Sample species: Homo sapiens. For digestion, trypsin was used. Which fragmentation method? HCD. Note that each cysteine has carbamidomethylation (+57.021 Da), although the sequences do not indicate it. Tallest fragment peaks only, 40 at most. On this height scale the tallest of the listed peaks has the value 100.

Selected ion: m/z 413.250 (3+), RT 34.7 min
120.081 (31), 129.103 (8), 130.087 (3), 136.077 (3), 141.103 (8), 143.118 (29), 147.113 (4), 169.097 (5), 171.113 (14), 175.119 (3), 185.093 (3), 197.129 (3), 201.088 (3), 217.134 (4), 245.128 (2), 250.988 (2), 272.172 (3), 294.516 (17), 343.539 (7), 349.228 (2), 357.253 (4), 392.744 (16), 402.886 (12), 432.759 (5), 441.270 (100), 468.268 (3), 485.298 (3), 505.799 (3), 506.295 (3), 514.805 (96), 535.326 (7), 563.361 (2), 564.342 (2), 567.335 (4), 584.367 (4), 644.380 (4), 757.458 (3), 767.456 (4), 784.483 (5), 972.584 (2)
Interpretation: PAPSKLWTPIK
Est. probability: 0.99
Formula: C60H96N14O14
Calculated monoisotopic mass: 1236.7230 Da
Matched intensity: 34%
Order not shown by the fragments: P1-A2, S4-K5, W7-T8, P9-I10
Peaks accounted for: y1 +K = 147.113 | y3 +PI = 357.253 | y5 +WT = 644.380 | y6 +L = 757.458 | y8 +SK = 972.584 | y9 2+ +P = 535.326 | b2 +PA = 169.097 | y1-H2O = 129.103 | y1-NH3 = 130.087 | y4-NH3 = 441.270 | a2 = 141.103